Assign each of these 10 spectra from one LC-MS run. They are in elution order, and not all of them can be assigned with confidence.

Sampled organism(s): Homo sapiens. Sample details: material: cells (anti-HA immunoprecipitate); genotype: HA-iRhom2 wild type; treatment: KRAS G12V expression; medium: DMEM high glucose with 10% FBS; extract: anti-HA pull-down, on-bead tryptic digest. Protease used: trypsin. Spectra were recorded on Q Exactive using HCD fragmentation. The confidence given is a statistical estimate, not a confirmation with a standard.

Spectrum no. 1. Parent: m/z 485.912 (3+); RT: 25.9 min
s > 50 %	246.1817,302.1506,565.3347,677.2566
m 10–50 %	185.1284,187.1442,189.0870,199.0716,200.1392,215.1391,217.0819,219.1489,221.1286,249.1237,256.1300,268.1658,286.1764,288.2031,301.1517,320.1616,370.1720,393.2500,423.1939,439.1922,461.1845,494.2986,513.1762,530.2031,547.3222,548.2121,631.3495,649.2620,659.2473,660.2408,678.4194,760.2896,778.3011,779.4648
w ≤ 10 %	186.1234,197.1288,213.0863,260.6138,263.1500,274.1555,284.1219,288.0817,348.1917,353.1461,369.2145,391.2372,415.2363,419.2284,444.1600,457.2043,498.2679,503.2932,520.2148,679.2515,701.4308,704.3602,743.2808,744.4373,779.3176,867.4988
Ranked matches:
1. [Carbamidomethyl]-KDC[Carbamidomethyl]SETLATFVK (confidence 0.75)
2. K[Carbamidomethyl]DC[Carbamidomethyl]SETLATFVK (confidence 0.10)
Peak labels (top candidate): 246.1817 is y2 +VK, 393.2500 is y3 +F, 197.1288 is y3(2+), 494.2986 is y4 +T, 565.3347 is y5 +A, 678.4194 is y6 +L, 779.4648 is y7 +T, 498.2679 is y9(2+) +SE, 186.1234 is b1 +[Carbamidomethyl]-K, 301.1517 is b2 +D, 461.1845 is b3 +C[Carbamidomethyl], 548.2121 is b4 +S, 677.2566 is b5 +E, 778.3011 is b6 +T, 547.3222 is y5-H2O, 284.1219 is b2-NH3, 444.1600 is b3-NH3, 530.2031 is b4-H2O, 659.2473 is b5-H2O, 760.2896 is b6-H2O, 520.2148 is a4, 649.2620 is a5, 185.1284 is internal-LA, 187.1442 is internal-TL-CO, 189.0870 is internal-SE-CO, 199.0716 is internal-SE-H2O, 215.1391 is internal-TL, 217.0819 is internal-SE, 221.1286 is internal-TF-CO, 249.1237 is internal-TF, 268.1658 is internal-TLA-H2O, 286.1764 is internal-TLA, 302.1506 is internal-ATF-H2O, 320.1616 is internal-ATF, 348.1917 is internal-TFV, 419.2284 is internal-ATFV

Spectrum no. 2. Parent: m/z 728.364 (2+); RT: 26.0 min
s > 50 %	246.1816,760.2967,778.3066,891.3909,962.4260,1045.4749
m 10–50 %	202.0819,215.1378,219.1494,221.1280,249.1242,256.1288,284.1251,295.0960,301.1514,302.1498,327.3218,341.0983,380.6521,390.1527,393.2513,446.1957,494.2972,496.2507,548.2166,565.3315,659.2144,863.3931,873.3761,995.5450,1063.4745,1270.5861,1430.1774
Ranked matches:
1. K[Carbamidomethyl]DC[Carbamidomethyl]SETLATFVK (confidence 0.50)
2. [Carbamidomethyl]-KDC[Carbamidomethyl]SETLATFVK (confidence 0.35)
Peak labels (top candidate): 246.1816 is y2 +VK, 393.2513 is y3 +F, 494.2972 is y4 +T, 565.3315 is y5 +A, 995.5450 is y9, 1270.5861 is y11 +DC[Carbamidomethyl], 301.1514 is b2 +K[Carbamidomethyl]D, 548.2166 is b4 +C[Carbamidomethyl]S, 778.3066 is b6 +ET, 891.3909 is b7 +L, 446.1957 is b7(2+), 962.4260 is b8 +A, 1063.4745 is b9 +T, 284.1251 is b2-NH3, 760.2967 is b6-H2O, 380.6521 is b6-H2O(2+), 873.3761 is b7-H2O, 1045.4749 is b9-H2O, 863.3931 is a7, 215.1378 is internal-TL, 221.1280 is internal-TF-CO, 249.1242 is internal-TF

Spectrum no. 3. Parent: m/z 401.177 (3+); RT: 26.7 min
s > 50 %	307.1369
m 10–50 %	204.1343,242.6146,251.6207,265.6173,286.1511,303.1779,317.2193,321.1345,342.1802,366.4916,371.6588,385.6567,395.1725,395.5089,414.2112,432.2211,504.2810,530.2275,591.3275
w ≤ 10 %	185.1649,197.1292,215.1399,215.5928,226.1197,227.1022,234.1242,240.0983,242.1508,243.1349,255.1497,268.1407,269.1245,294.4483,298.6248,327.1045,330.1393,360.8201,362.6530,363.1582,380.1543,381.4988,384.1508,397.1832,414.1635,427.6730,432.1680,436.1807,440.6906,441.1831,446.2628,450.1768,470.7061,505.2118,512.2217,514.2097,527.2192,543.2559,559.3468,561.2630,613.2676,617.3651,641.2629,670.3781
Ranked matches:
1. NFLVEEEQR + a calcium ion in place of two protons (+37.947 Da) (site open) (confidence 0.90)
Peak labels: 303.1779 is y2 +QR, 432.2211 is y3 +E, 561.2630 is y4 +E, 414.1635 is y6(2+) +VE[Cation:Ca], 470.7061 is y7(2+) +L, 641.2629 is b5, 286.1511 is y2-NH3, 414.2112 is y3-H2O, 543.2559 is y4-H2O, 234.1242 is a2, 613.2676 is a5, 395.1725 is precursor-H2O(3+), 527.2192 is internal-FLVE[Cation:Ca], 395.5089 is precursor-H2O(3+)+i

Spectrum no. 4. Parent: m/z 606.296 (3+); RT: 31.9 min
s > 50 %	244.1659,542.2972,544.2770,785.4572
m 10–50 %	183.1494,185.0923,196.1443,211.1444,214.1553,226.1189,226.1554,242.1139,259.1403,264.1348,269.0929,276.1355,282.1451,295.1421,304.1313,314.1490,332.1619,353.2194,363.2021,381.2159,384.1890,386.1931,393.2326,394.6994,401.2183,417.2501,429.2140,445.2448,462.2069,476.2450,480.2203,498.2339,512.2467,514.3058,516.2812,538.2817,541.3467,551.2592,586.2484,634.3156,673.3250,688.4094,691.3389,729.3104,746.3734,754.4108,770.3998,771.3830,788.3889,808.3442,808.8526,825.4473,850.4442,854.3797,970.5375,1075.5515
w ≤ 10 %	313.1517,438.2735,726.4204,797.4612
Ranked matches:
1. TW[Dioxidation]AAHTTAC[Carbamidomethyl]PPSFLPK (confidence 0.35)
2. another sequence or form (confidence 0.65)
Peak labels: 244.1659 is y2 +PK, 688.4094 is y6, 785.4572 is y7 +P, 393.2326 is y7(2+), 476.2450 is y13(3+), 226.1554 is y2-H2O, 854.3797 is b8-H2O

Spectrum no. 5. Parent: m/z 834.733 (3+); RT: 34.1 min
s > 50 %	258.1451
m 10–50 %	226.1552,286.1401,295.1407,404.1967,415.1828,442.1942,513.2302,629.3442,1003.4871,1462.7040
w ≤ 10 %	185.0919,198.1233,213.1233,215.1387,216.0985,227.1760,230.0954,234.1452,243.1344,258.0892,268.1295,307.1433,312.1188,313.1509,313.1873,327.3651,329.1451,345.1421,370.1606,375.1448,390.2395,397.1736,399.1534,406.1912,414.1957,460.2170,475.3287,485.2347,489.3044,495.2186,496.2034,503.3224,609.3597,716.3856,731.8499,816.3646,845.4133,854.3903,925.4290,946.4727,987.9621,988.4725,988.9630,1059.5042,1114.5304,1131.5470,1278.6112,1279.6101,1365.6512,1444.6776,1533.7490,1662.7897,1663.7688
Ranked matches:
1. [Carbamidomethyl]-DLELPSQEAPSFQGTESPKPC[Carbamidomethyl]K (confidence 0.55)
2. D[Carbamidomethyl]LELPSQEAPSFQGTESPKPC[Carbamidomethyl]K (confidence 0.20)
3. another sequence or form (confidence 0.25)
Peak labels (top candidate): 307.1433 is y2 +C[Carbamidomethyl]K, 404.1967 is y3 +P, 629.3442 is y5 +PK, 716.3856 is y6 +S, 845.4133 is y7 +E, 946.4727 is y8 +T, 1003.4871 is y9 +G, 1131.5470 is y10 +Q, 1278.6112 is y11 +F, 1365.6512 is y12 +S, 1462.7040 is y13 +P, 731.8499 is y13(2+), 1533.7490 is y14 +A, 1662.7897 is y15 +E, 987.9621 is y18(2+) +PSQ, 286.1401 is b2 +[Carbamidomethyl]-DL, 415.1828 is b3 +E, 1114.5304 is y10-NH3, 1444.6776 is y13-H2O, 268.1295 is b2-H2O, 397.1736 is b3-H2O, 258.1451 is a2, 185.0919 is internal-PS, 215.1387 is internal-LE-CO, 216.0985 is internal-SQ, 226.1552 is internal-PK, 230.0954 is internal-PC[Carbamidomethyl]-CO, 243.1344 is internal-LE, 258.0892 is internal-PC[Carbamidomethyl], 295.1407 is internal-PSQ-H2O, 313.1509 is internal-PSQ, 313.1873 is internal-SPK, 329.1451 is internal-QEA, 345.1421 is internal-SQE, 442.1942 is internal-PSQE, 460.2170 is internal-PSFQ, 513.2302 is internal-PSQEA, 988.4725 is y18(2+)+i, 1279.6101 is y11+i

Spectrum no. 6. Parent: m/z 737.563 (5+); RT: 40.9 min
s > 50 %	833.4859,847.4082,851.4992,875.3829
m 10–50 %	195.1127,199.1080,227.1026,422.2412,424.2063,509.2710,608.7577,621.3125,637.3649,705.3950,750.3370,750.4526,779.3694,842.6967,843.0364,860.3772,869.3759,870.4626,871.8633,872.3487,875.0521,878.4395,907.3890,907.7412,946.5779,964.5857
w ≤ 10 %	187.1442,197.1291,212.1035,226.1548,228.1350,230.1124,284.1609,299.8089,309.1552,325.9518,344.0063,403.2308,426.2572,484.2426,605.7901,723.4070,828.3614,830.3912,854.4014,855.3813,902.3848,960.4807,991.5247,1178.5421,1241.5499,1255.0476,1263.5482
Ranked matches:
1. KPPNLSITIPPPEKETQAPGEQDSMLPEGFQNR and a potassium ion in place of a proton (+37.956 Da), position not fixed by the fragments (confidence 0.40)
2. another sequence or form (confidence 0.60)
Peak labels: 621.3125 is y5, 847.4082 is y7 +PE, 424.2063 is y7(2+), 960.4807 is y8 +L, 1178.5421 is y10 +SM, 871.8633 is y15(2+), 907.3890 is y16(2+) +A, 1263.5482 is y22(2+), 842.6967 is y22(3+), 875.0521 is y23(3+) +P, 226.1548 is b2 +KP, 637.3649 is b6, 750.4526 is b7 +I, 851.4992 is b8 +T, 426.2572 is b8(2+), 964.5857 is b9 +I, 830.3912 is y7-NH3, 1255.0476 is y22-NH3(2+), 833.4859 is b8-H2O, 946.5779 is b9-H2O, 195.1127 is internal-PP, 199.1080 is internal-PE-CO, 212.1035 is internal-PN, 227.1026 is internal-PE, 228.1350 is internal-NL, 230.1124 is internal-TQ, 309.1552 is internal-PPN, 422.2412 is internal-PPNL, 484.2426 is internal-PEKE, 509.2710 is internal-PPNLS, 843.0364 is y22(3+)+i

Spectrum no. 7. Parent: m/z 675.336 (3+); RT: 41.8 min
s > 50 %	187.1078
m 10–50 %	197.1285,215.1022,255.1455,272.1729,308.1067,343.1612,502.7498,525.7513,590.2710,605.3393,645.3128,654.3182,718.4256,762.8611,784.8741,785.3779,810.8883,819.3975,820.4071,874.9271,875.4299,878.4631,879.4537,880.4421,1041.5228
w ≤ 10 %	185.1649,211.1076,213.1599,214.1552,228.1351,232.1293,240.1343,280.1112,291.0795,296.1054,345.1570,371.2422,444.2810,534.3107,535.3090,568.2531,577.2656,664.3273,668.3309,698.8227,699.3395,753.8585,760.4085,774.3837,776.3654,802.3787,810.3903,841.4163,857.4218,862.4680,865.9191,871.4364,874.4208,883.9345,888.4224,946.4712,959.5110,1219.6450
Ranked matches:
1. DVQIGDIVTVGEC[Carbamidomethyl]RPLSK plus a potassium ion in place of a proton (+37.956 Da), site not determined (confidence 0.40)
2. another sequence or form (confidence 0.60)
Peak labels: 444.2810 is y4, 760.4085 is y6 +C[Carbamidomethyl]R, 946.4712 is y8 +GE, 784.8741 is y14(2+), 841.4163 is y15(2+) +I, 215.1022 is b2 +DV, 343.1612 is b3 +Q, 871.4364 is y7-H2O, 776.3654 is y14-NH3(2+), 187.1078 is a2, 785.3779 is y14(2+)+i

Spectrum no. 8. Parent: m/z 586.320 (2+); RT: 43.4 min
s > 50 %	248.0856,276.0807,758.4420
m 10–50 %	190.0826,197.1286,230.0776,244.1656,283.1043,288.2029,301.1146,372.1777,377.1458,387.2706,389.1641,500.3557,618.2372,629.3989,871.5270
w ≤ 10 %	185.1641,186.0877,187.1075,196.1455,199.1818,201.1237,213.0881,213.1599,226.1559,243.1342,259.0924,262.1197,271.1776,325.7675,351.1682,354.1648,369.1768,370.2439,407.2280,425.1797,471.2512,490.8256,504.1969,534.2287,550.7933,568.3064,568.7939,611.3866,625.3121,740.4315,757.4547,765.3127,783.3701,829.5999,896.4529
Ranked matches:
1. DGQIEQ[Deamidated]LVLR (confidence 0.99)
Elemental formula: C50H86N14O18
Calculated monoisotopic mass: 1170.6245 Da
Stretches of unproven order: D1-Q3, L9-R10
Peak labels: 288.2029 is y2 +LR, 387.2706 is y3 +V, 500.3557 is y4 +L, 629.3989 is y5 +Q[Deamidated], 758.4420 is y6 +E, 871.5270 is y7 +I, 301.1146 is b3 +DGQ, 271.1776 is y2-NH3, 370.2439 is y3-NH3, 740.4315 is y6-H2O, 283.1043 is b3-H2O, 354.1648 is internal-IEQ[Deamidated]-H2O, 372.1777 is internal-IEQ[Deamidated]

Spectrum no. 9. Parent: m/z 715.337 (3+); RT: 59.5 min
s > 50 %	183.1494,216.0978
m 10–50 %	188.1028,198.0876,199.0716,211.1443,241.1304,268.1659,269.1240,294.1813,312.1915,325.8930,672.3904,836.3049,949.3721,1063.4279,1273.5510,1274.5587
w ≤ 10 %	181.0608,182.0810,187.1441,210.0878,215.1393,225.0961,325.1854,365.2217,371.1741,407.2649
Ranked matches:
1. NTAPLTLC[Carbamidomethyl]PLNIGSQGSTDY plus a sodium ion in place of a proton (+21.982 Da), site not determined (confidence 0.40)
2. another sequence or form (confidence 0.60)
Peak labels: 182.0810 is y1 +Y, 836.3049 is y8, 949.3721 is y9 +I, 1063.4279 is y10 +N, 1273.5510 is y12 +PL, 216.0978 is b2 +NT, 198.0876 is b2-H2O, 199.0716 is b2-NH3, 269.1240 is b3-H2O, 188.1028 is a2, 183.1494 is internal-PL-CO, 187.1441 is internal-LT-CO, 211.1443 is internal-PL, 215.1393 is internal-LT, 294.1813 is internal-PLT-H2O, 312.1915 is internal-PLT, 325.1854 is internal-PLN, 371.1741 is internal-LC[Carbamidomethyl]P

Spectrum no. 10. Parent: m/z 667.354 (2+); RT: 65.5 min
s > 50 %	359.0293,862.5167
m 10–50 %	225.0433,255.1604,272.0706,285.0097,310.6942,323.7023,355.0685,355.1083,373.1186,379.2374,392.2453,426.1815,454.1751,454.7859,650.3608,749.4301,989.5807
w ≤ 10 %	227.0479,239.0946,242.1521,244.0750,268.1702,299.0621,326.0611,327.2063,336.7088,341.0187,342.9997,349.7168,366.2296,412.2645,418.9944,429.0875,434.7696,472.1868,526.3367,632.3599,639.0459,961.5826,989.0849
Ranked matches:
1. C[Carbamidomethyl]Q[Ammonia-loss]TVIVQSFLR (confidence 0.75)
2. another sequence or form (confidence 0.25)
Peak labels: 650.3608 is y5, 749.4301 is y6 +V, 862.5167 is y7 +I, 961.5826 is y8 +V, 272.0706 is b2 +C[Carbamidomethyl]Q[Ammonia-loss], 373.1186 is b3 +T, 472.1868 is b4 +V, 355.1083 is b3-H2O, 454.1751 is b4-H2O, 244.0750 is a2